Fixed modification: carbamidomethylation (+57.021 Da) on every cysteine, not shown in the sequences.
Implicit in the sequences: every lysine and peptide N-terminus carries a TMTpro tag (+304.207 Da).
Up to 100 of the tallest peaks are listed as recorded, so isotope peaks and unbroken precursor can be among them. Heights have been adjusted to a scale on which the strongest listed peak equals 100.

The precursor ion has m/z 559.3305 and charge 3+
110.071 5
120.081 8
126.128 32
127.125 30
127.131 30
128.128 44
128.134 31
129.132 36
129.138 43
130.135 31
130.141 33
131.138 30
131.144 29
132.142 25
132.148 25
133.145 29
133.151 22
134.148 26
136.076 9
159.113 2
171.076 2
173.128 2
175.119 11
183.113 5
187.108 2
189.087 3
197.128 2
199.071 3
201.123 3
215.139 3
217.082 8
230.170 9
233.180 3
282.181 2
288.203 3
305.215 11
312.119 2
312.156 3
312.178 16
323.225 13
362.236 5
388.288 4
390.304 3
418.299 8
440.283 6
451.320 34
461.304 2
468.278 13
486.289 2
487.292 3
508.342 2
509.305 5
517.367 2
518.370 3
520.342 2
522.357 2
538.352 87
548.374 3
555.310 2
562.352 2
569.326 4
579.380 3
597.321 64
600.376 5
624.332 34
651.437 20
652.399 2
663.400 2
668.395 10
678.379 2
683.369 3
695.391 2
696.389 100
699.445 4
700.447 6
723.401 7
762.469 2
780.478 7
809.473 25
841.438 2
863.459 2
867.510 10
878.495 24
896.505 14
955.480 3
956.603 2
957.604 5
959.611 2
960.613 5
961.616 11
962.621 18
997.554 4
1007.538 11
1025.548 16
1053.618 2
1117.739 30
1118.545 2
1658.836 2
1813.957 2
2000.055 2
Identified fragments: 451.320 is y1 +K, 538.352 is y2 +S, 651.437 is y3 +I, 780.478 is y4 +E, 867.510 is y5 +S, 468.278 is b1 +Y, 597.321 is b2 +E, 696.389 is b3 +V, 809.473 is b4 +I, 896.505 is b5 +S, 1025.548 is b6 +E, 520.342 is y2-H2O, 762.469 is y4-H2O, 678.379 is b3-H2O, 878.495 is b5-H2O, 1007.538 is b6-H2O, 440.283 is a1, 569.326 is a2, 668.395 is a3, 997.554 is a6, 173.128 is IS-CO internal, 183.113 is IS-H2O internal, 189.087 is SE-CO internal, 199.071 is SE-H2O internal, 201.123 is IS internal, 217.082 is SE internal, 136.076 is imm Y, 305.215 is intact tag, 126.128 is tag reporter, 127.125 is tag reporter, 127.131 is tag reporter, 128.128 is tag reporter, 128.134 is tag reporter, 129.132 is tag reporter, 129.138 is tag reporter, 130.135 is tag reporter, 130.141 is tag reporter, 131.138 is tag reporter, 131.144 is tag reporter, 132.142 is tag reporter, 132.148 is tag reporter, 133.145 is tag reporter, 133.151 is tag reporter, 134.148 is tag reporter
Peptide matches:
  YEVISEISK [confident]
Error: +0.4 ppm
Share of listed intensity explained: 77%
Measured neutral mass: 1674.970 Da

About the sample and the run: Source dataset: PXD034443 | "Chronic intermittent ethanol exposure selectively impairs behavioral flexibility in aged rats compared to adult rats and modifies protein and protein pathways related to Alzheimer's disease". The sample derives from Rattus norvegicus. Experimental condition: material: hippocampus; time: young adult (8 weeks old at start); tmt mix: ethanol gavage and water gavage rats; fraction: 2. Protease: trypsin. Measured on Q Exactive HF.